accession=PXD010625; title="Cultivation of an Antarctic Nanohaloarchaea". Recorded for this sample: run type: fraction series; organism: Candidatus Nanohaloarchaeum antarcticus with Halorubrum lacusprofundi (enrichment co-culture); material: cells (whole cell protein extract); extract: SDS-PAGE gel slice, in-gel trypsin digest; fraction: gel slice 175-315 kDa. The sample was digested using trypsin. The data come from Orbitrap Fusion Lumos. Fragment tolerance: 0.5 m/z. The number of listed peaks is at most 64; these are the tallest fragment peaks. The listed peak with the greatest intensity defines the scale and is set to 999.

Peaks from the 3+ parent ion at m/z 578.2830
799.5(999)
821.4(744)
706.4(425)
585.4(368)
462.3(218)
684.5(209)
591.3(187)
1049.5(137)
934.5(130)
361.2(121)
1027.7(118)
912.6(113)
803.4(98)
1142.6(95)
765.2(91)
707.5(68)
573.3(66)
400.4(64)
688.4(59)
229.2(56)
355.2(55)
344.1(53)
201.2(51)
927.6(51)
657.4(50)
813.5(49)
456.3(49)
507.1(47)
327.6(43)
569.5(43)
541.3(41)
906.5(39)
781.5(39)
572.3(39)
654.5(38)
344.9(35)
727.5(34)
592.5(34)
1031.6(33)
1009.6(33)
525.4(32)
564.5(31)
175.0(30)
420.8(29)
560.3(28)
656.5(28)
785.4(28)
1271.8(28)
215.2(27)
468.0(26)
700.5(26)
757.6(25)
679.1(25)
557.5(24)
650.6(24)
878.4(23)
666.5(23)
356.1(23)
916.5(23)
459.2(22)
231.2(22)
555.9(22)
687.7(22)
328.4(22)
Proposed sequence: VRVTEVDLDDETGER, probability 0.99
Error: -0.2 ppm
Observed mass: 1731.827 Da
Peak assignments:
799.5(999) b7
821.4(744) y7
706.4(425) y6
585.4(368) b5
462.3(218) y4
684.5(209) b6
591.3(187) y5
1049.5(137) y9
934.5(130) y8
361.2(121) y3
1027.7(118) b9
912.6(113) b8
803.4(98) y7-H2O
1142.6(95) b10
765.2(91) none
707.5(68) y6+i
573.3(66) y5-H2O
400.4(64) b7²⁺
688.4(59) y6-H2O
229.2(56) none
355.2(55) none
344.1(53) none
201.2(51) none
927.6(51) none
657.4(50) none
813.5(49) none
456.3(49) b4
507.1(47) none
327.6(43) none
569.5(43) none
541.3(41) none
906.5(39) none
781.5(39) b7-H2O
572.3(39) none
654.5(38) none
344.9(35) none
727.5(34) none
592.5(34) y5+i
1031.6(33) none
1009.6(33) b9-H2O
525.4(32) y9²⁺
564.5(31) none
175.0(30) none
420.8(29) none
560.3(28) none
656.5(28) a6
785.4(28) none
1271.8(28) b11
215.2(27) none
468.0(26) none
700.5(26) none
757.6(25) none
679.1(25) none
557.5(24) none
650.6(24) none
878.4(23) none
666.5(23) b6-H2O
356.1(23) none
916.5(23) none
459.2(22) none
231.2(22) none
555.9(22) none
687.7(22) none
328.4(22) none